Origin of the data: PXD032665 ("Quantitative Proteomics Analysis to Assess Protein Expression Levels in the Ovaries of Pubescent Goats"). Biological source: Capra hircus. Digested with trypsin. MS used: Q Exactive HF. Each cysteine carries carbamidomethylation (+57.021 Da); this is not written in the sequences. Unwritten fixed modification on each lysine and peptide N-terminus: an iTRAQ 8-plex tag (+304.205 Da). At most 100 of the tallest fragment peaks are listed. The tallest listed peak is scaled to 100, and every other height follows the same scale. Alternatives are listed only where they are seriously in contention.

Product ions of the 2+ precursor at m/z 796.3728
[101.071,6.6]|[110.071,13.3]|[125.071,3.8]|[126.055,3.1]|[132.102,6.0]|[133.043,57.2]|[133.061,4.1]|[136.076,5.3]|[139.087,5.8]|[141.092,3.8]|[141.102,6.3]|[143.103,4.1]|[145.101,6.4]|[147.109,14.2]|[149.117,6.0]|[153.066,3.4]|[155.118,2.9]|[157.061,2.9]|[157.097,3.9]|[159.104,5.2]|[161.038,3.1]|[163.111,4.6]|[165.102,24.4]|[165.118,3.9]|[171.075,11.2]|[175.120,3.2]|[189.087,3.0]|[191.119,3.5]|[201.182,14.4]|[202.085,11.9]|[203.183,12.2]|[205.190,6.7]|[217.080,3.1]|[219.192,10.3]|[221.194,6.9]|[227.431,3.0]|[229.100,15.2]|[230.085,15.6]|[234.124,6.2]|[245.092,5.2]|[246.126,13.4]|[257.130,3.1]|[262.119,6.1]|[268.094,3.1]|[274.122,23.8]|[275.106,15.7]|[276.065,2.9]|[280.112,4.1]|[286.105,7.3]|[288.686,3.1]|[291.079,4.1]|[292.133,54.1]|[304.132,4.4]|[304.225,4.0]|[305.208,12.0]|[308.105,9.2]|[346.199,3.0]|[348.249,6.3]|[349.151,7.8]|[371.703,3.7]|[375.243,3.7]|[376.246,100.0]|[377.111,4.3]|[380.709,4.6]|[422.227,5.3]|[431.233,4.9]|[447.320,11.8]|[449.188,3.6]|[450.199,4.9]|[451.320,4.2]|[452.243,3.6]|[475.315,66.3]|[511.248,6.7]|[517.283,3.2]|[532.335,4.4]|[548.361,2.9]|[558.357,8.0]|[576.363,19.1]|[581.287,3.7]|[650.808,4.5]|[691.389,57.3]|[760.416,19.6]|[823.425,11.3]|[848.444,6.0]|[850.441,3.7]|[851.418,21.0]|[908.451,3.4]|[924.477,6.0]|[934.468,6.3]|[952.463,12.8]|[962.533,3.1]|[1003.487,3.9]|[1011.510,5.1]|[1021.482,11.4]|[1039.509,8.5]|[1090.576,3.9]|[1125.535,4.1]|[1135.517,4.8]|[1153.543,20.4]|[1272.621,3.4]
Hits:
* AVTDCTSNFCL, 0.99
PTMs: only the fixed ones
Calculated monoisotopic mass: 1590.7325 Da
Matched intensity: 58%
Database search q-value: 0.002
Precursor neutral mass: 1590.731 Da
Specificity: one end was not made by the enzyme
Residues the ladder does not order: none
Interpreted peaks: 132.102 -> y(1), 133.043 -> Imm-C(cam), 171.075 -> int. TS-H2O, 189.087 -> int. TS, 217.080 -> int. TD, 234.124 -> int. NF-CO, 262.119 -> int. NF, 274.122 -> y(2)-H2O, 276.065 -> int. DC, 280.112 -> int. FC-CO, 292.133 -> y(2), 308.105 -> int. FC, 348.249 -> a(1), 349.151 -> int. SNF, 376.246 -> b(1), 377.111 -> int. TDC, 447.320 -> a(2), 450.199 -> int. TSNF, 475.315 -> b(2), 548.361 -> a(3), 558.357 -> b(3)-H2O, 576.363 -> b(3), 691.389 -> b(4), 823.425 -> a(5), 851.418 -> b(5), 924.477 -> a(6), 934.468 -> b(6)-H2O, 952.463 -> b(6), 1011.510 -> a(7), 1021.482 -> b(7)-H2O, 1039.509 -> b(7), 1135.517 -> b(8)-H2O, 1153.543 -> b(8)